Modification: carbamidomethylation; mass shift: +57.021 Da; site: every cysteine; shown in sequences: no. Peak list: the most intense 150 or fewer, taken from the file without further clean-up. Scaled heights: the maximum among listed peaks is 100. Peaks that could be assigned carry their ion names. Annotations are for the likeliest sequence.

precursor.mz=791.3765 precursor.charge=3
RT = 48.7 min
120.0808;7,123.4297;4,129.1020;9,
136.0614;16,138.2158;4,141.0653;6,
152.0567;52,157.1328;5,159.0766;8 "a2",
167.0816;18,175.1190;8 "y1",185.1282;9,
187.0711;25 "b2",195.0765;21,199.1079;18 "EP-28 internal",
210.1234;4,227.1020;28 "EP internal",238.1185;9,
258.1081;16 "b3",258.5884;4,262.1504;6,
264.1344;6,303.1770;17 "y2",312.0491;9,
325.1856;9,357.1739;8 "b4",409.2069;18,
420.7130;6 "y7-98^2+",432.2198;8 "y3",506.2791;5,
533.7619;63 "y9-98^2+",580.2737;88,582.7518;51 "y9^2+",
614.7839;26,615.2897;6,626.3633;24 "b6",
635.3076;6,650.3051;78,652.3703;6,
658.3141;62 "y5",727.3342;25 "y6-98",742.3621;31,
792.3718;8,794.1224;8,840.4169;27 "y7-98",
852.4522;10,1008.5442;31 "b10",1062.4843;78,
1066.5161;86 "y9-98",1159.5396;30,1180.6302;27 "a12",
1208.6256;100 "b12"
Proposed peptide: GEAVLRPGLDAEPELS(+79.97)PEEQR
Assignment confidence: almost certain, 99%
Chemical formula: C97H159N28O39P
Theoretical neutral mass: 2371.1057 Da
Matched intensity: 52%
Cleavages seen: 10 of 20
Order not fixed by the main ion series: G1-E2, L5-R6, P7-D10, A11-E12, P13-S16, P17-E18

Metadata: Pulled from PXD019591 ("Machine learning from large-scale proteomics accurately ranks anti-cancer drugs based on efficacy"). In terms of species, the sample is from Homo sapiens. Sample details: material: cancer cell line. The protease here was trypsin. MS instrument: Q Exactive Plus.